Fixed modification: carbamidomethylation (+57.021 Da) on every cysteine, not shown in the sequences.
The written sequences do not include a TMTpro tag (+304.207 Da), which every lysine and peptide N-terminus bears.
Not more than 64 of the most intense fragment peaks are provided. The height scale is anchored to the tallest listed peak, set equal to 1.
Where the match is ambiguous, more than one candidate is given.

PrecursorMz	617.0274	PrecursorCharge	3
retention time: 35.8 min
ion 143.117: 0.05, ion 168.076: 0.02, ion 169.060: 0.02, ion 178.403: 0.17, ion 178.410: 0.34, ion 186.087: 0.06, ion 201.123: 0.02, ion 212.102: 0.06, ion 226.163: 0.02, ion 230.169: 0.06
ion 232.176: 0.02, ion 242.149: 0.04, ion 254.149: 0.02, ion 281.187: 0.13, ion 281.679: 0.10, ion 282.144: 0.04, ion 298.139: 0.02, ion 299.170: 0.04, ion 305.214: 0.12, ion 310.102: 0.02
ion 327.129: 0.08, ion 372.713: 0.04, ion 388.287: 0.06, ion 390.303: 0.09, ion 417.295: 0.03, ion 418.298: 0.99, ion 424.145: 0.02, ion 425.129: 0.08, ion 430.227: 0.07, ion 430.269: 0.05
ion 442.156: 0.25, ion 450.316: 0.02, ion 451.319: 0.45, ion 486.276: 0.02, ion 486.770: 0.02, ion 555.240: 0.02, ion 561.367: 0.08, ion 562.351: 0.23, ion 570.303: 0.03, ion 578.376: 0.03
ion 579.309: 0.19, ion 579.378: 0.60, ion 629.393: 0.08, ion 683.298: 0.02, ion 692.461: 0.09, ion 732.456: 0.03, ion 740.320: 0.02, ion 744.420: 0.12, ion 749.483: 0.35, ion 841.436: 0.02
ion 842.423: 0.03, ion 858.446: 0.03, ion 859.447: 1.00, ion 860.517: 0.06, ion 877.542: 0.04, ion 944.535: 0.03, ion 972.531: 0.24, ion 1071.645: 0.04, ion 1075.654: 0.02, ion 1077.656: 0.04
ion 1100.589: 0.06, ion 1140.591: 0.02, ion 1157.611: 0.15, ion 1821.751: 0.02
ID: LPNDDLQGIQK
Confidence: 99%
Molecular formula: C69[13C]14H139N17[15N]4O25 | Calculated monoisotopic mass: 1848.0602 Da | Matched intensity: 76% | Bond coverage: 9 of 10 | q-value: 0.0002 | From protein: Matrix metalloproteinase-16 (MMP16, P51512) | Protein positions: 278-288 | Species: Homo sapiens | Residues whose order the peaks leave open: P2-N3
Peak assignments:
- y1+, 451.319
- y1++, 226.163
- y2+, 579.378
- y3+, 692.461
- y4+, 749.483
- y5+, 877.542
- b1+, 418.298
- b3+, 629.393
- b4+, 744.420
- b5+, 859.447
- b6+, 972.531
- b7+, 1100.589
- b8+, 1157.611
- y2-H2O+, 561.367
- y2-NH3+, 562.351
- y2-NH3++, 281.679
- y4-NH3+, 732.456
- y5-NH3+, 860.517
- b5-H2O+, 841.436
- b5-NH3+, 842.423
- b8-NH3+, 1140.591
- a1+, 390.303
- a6+, 944.535
- internal-QG, 186.087
- internal-PN, 212.102
- internal-LQ, 242.149
- internal-LQG, 299.170
- internal-PND, 327.129
- internal-PNDD, 442.156
- internal-PNDDL, 555.240
- internal-PNDDLQ, 683.298
- tag ion, 305.214

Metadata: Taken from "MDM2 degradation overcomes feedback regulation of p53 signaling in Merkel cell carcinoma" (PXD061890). Sample: Homo sapiens. Enzymatic digestion was performed using trypsin. Spectra were recorded on Orbitrap Fusion Lumos using HCD fragmentation.